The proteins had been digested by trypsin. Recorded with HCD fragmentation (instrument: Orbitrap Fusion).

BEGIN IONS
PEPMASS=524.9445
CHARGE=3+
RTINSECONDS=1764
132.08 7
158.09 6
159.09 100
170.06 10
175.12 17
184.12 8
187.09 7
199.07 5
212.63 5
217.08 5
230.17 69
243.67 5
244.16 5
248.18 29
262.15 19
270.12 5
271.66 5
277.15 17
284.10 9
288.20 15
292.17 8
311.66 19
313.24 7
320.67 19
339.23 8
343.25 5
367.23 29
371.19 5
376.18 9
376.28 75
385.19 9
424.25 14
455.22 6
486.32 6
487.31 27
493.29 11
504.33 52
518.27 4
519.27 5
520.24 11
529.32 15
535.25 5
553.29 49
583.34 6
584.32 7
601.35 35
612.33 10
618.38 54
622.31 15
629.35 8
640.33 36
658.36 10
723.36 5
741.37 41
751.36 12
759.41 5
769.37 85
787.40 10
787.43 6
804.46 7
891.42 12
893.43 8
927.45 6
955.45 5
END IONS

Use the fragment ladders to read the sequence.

Precursor neutral mass is 1571.812 Da (m/z 524.9445, charge state 3+).

y series, C-terminal end first, starting from the mass of water plus a proton (19.018):
y1 376.28: +357.26 = K(+229.16)
y2 504.33: +128.05 = Q
y3 618.38: +114.05 = N
y4 804.46: +186.08 = W
Remaining mass between the last y ion and MH+: 768.36 = residues left unassigned

Here is the b series, read from the N-terminus and starting from a proton (1.007):
b1 367.23: +366.22 = H with the terminal +229.16
b2 424.25: +57.02 = G
b3 553.29: +129.04 = E
b4 640.33: +87.04 = S
b5 769.37: +129.04 = E
b6 955.45: +186.08 = W
Going from the last b ion to the whole peptide (MH+ minus water): 599.36 = residues left unassigned

The peptide that matches is [TMT6plex]-HGESEWNQK[TMT6plex], with a calculated mass of 1571.810 Da.

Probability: 99%
Peak annotations:
- 376.28: y1
- 504.33: y2
- 618.38: y3
- 804.46: y4
- 367.23: b1
- 184.12: b1++
- 424.25: b2
- 212.63: b2++
- 553.29: b3
- 277.15: b3++
- 640.33: b4
- 320.67: b4++
- 769.37: b5
- 385.19: b5++
- 955.45: b6
- 535.25: b7++
- 486.32: y2-H2O
- 487.31: y2-NH3
- 244.16: y2-NH3++
- 601.35: y3-NH3
- 787.43: y4-NH3
- 622.31: b4-H2O
- 311.66: b4-H2O++
- 751.36: b5-H2O
- 376.18: b5-H2O++
- 339.23: a1
- 612.33: a4
- 741.37: a5
- 927.45: a6
- 519.27: parent-NH3+++
- 199.07: internal ES-H2O
- 217.08: internal ES
- 159.09: immonium W
- 230.17: tag ion